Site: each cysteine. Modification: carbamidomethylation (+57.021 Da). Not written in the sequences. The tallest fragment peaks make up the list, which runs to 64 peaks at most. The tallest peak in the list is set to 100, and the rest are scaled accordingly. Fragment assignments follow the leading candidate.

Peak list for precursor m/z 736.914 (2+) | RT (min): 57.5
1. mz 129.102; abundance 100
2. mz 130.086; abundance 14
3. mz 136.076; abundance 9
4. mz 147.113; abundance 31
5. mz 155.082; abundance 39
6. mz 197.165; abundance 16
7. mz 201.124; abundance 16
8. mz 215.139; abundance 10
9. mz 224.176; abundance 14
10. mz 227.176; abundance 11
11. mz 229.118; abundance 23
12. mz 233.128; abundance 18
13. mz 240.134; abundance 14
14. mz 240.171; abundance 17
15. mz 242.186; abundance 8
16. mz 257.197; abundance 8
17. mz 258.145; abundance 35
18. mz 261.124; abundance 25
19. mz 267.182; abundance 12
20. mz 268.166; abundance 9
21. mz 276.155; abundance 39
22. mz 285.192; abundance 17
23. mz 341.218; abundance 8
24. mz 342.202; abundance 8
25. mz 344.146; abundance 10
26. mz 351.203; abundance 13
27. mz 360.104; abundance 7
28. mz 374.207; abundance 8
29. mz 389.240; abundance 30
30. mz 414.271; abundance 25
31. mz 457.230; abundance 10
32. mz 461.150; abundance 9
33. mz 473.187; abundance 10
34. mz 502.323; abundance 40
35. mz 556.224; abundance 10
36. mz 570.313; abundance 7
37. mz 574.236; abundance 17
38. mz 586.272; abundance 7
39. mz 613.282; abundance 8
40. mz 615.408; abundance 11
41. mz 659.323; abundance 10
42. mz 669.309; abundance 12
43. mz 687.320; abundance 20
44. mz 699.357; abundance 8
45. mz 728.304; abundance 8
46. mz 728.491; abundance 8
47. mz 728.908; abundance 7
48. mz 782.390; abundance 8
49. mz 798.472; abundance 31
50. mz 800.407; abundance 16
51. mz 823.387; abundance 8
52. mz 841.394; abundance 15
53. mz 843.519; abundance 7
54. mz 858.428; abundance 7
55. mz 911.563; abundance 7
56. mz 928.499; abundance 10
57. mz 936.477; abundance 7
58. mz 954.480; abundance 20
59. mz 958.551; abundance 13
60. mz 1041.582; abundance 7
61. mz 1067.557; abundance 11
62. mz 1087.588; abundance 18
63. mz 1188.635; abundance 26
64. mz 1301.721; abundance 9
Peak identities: 129.102 y1-18; 130.086 y1-17; 147.113 y1; 257.197 a2; 258.145 y2-18; 267.182 b2-18; 268.166 b2-17; 276.155 y2; 285.192 b2; 342.202 internal-DLI; 344.146 internal-DDL; 360.104 internal-EDD; 389.240 y3; 457.230 internal-DDLI; 461.150 internal-TEDD; 473.187 internal-EDDL; 502.323 y4; 613.282 b5-17; 615.408 y5; 728.304 b6-17; 728.491 y6; 841.394 b7-17; 843.519 y7; 858.428 b7; 954.480 b8-17; 958.551 y8; 1067.557 b9-17; 1087.588 y9; 1188.635 y10; 1301.721 y11
Possible sequences:
* (+43.01)-KLTEDDLILLEK: 99%
Modified residues: carbamylation on the N-terminus; Elemental formula: C65H113N15O23; Explained intensity: 54%; Bonds covered: 11 of 11; From protein: Phospholipase A-2-activating protein (PLAA, Q9Y263); Location: 567-578; Observed mass: 1471.813 Da; Residues whose order the peaks leave open: none

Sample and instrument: Sampled organism(s): Homo sapiens. The sample: clinical group: histologically normal; time: adult; material: monocytes; extract: basic reversed-phase peptide fractionation; method: basic reversed-phase fractionation, LTQ Orbitrap Elite; fraction: 17. Enzyme: trypsin. Spectra were acquired by HCD fragmentation.